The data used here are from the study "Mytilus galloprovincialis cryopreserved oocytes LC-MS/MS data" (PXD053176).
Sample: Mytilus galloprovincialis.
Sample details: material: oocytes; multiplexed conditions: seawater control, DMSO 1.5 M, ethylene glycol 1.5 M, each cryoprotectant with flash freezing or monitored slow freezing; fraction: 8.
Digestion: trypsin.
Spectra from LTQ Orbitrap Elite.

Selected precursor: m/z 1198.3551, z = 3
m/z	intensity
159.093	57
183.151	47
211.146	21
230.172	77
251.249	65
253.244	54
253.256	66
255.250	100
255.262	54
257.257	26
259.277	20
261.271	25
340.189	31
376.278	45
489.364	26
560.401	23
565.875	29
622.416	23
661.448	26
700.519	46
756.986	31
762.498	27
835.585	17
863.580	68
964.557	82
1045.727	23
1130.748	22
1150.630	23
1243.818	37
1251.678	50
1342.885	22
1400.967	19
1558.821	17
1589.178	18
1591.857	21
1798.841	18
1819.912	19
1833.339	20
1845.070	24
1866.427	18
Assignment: [TMT6plex]-LK[TMT6plex]YPIGLVTSAWGGTPIETWSDTTALK[TMT6plex]
Probability: 0.99
Modified residues: a TMT 6/10/11-plex tag on the N-terminus, a TMT 6/10/11-plex tag on K2 and a TMT 6/10/11-plex tag on K27; Molecular formula: C159[13C]12H269N34[15N]3O46; Monoisotopic mass: 3592.0161 Da; Intensity explained: 58%; Bond coverage: 13 of 26; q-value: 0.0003; Protein match: Sialate O-acetylesterase (MGAL_10B088044, A0A8B6FQ59); Residues: 208-234
Annotation: y7 964.557, tag ion 230.172, b3 863.580, immonium W 159.093, y9 1251.678, internal PI-CO 183.151, b2 700.519, y1 376.278, b7 1243.818, internal PIE 340.189, b10-H2O(2+) 756.986, b6(2+) 565.875, y5 762.498, y2 489.364, y4 661.448, y3 560.401, y8 1150.630, b7(2+) 622.416, b6 1130.748, b8 1342.885, internal PI 211.146, a3 835.585